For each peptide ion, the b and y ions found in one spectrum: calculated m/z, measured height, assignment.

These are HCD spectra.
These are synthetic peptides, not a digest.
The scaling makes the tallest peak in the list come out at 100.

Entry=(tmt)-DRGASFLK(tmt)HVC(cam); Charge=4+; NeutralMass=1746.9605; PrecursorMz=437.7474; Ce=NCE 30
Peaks
[179.05]=21 <y1>
[278.12]=6 <y2>
[345.20]=2 <b1>
[415.18]=2 <y3>
[432.23]=5 <b6++>
[445.27]=78 <b8+++>
[488.77]=3 <b7++>
[490.96]=100 <b9+++>
[523.98]=12 <b10+++>
[667.40]=8 <b8++>
[735.93]=2 <b9++>

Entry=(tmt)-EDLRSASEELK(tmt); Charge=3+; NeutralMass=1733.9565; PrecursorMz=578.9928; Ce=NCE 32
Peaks
[359.21]=2 <b1>
[372.22]=4 <b4++>
[376.28]=8 <y1>
[415.73]=1 <b5++>
[474.24]=51 <b2>
[489.36]=8 <y2>
[494.77]=1 <b7++>
[559.29]=6 <b8++>
[587.32]=1 <b3>
[618.40]=7 <y3>
[623.81]=7 <b9++>
[631.37]=100 <y9++>
[680.35]=3 <b10++>
[688.88]=3 <y10++>
[747.45]=3 <y4>
[834.48]=4 <y5>
[905.51]=2 <y6>
[992.55]=3 <y7>

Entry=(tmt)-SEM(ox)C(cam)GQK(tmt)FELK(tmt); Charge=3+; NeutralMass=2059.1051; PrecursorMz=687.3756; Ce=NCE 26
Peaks
[317.20]=15 <b1>
[376.28]=52 <y1>
[446.24]=57 <b2>
[489.36]=70 <y2>
[561.87]=43 <y5++>
[593.28]=10 <b3>
[618.40]=39 <y3>
[625.90]=14 <y6++>
[648.33]=74 <b7++>
[654.41]=44 <y7++>
[721.86]=53 <b8++>
[734.42]=45 <y8++>
[765.47]=57 <y4>
[786.38]=100 <b9++>
[807.94]=69 <y9++>
[842.93]=45 <b10++>
[872.46]=29 <y10++>

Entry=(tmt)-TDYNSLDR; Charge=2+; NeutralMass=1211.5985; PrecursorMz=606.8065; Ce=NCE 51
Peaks
[175.12]=100 <y1>
[290.15]=7 <y2>
[331.22]=13 <b1>
[403.23]=4 <y3>
[446.24]=100 <b2>
[490.26]=5 <y4>
[604.30]=3 <y5>
[609.31]=25 <b3>
[723.35]=23 <b4>
[767.37]=12 <y6>
[810.38]=3 <b5>
[882.40]=1 <y7>

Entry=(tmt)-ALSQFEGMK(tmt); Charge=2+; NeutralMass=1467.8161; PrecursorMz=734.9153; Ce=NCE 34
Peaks
[301.21]=100 <b1>
[376.28]=71 <y1>
[414.29]=85 <b2>
[501.32]=44 <b3>
[507.32]=12 <y2>
[564.34]=88 <y3>
[629.38]=59 <b4>
[693.38]=53 <y4>
[776.45]=32 <b5>
[840.45]=74 <y5>
[905.49]=53 <b6>
[962.51]=21 <b7>
[968.51]=24 <y6>
[1055.54]=82 <y7>
[1093.55]=21 <b8>
[1168.62]=50 <y8>

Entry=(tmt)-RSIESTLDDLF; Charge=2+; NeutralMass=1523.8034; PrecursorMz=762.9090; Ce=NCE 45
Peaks
[166.09]=45 <y1>
[279.17]=9 <y2>
[386.27]=23 <b1>
[401.73]=40 <b5++>
[452.26]=42 <b6++>
[473.30]=18 <b2>
[508.80]=17 <b7++>
[566.31]=100 <b8++>
[586.39]=7 <b3>
[623.83]=64 <b9++>
[715.43]=37 <b4>
[802.46]=13 <b5>
[903.51]=19 <b6>
[1131.62]=30 <b8>
[1246.65]=20 <b9>

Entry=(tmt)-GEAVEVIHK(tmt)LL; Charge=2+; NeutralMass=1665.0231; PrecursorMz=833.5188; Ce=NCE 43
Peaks
[287.19]=14 <b1>
[416.23]=42 <b2>
[487.27]=43 <b3>
[586.34]=33 <b4>
[590.39]=3 <y8++>
[602.44]=28 <y3>
[711.43]=12 <b9++>
[715.38]=100 <b5>
[739.50]=27 <y4>
[767.97]=3 <b10++>
[814.45]=70 <b6>
[852.59]=8 <y5>
[927.53]=37 <b7>
[951.66]=3 <y6>
[1064.59]=10 <b8>
[1080.70]=3 <y7>
[1179.77]=1 <y8>
[1250.80]=2 <y9>

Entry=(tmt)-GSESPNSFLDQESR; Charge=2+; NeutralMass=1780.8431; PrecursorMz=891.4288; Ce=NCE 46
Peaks
[175.12]=77 <y1>
[262.15]=100 <y2>
[287.19]=36 <b1>
[374.22]=42 <b2>
[391.19]=8 <y3>
[503.27]=82 <b3>
[519.25]=67 <y4>
[590.30]=87 <b4>
[634.28]=8 <y5>
[687.35]=3 <b5>
[747.36]=5 <y6>
[801.39]=21 <b6>
[888.43]=13 <b7>
[894.43]=2 <y7>
[981.46]=2 <y8>
[1035.49]=3 <b8>
[1095.51]=1 <y9>
[1192.56]=1 <y10>